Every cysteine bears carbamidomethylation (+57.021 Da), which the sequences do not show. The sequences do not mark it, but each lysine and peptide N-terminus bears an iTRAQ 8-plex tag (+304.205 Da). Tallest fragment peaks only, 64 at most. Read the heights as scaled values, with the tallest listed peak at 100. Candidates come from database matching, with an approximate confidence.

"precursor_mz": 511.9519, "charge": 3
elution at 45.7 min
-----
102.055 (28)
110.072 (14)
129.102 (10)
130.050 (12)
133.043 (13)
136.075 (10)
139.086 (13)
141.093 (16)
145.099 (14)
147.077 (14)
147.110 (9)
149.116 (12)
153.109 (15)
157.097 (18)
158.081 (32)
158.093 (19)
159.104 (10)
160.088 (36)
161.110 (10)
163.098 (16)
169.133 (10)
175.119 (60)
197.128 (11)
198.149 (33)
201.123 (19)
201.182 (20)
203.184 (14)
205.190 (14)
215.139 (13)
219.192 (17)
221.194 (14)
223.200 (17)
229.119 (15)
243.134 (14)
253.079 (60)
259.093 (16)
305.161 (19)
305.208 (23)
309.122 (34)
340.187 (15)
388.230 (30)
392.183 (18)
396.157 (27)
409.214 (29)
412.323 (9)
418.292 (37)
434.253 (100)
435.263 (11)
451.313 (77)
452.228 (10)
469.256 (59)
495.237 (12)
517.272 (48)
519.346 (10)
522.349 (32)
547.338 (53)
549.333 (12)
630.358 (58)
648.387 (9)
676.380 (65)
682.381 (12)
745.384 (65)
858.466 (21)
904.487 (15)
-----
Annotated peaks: 175.119 y1 +R, 388.230 y3 +NV, 517.272 y4 +E, 630.358 y5 +L, 745.384 y6 +D, 858.466 y7 +L, 434.253 b1 +E, 547.338 b2 +L, 676.380 b3 +E, 904.487 b5 +LD, 158.093 y1-NH3, 519.346 a2, 648.387 a3, 102.055 imm(E)
Peptide matches: {"ELELDLENVR": "99%"}
PTMs: only the fixed ones | Calculated monoisotopic mass: 1532.8353 Da | Precursor error: -0.9 ppm | Intensity explained: 37% | Bonds covered: 8 of 9 | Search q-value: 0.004 | Protein: Uncharacterized protein (C7M84_024239, A0A423U1P8) | Order taken from the database: N8-V9

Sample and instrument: Species: Penaeus vannamei. The sample: material: hepatopancreas; treatment: white spot syndrome virus infection; time: 12 h post infection. Enzyme: trypsin. Acquisition was done on Q Exactive HF.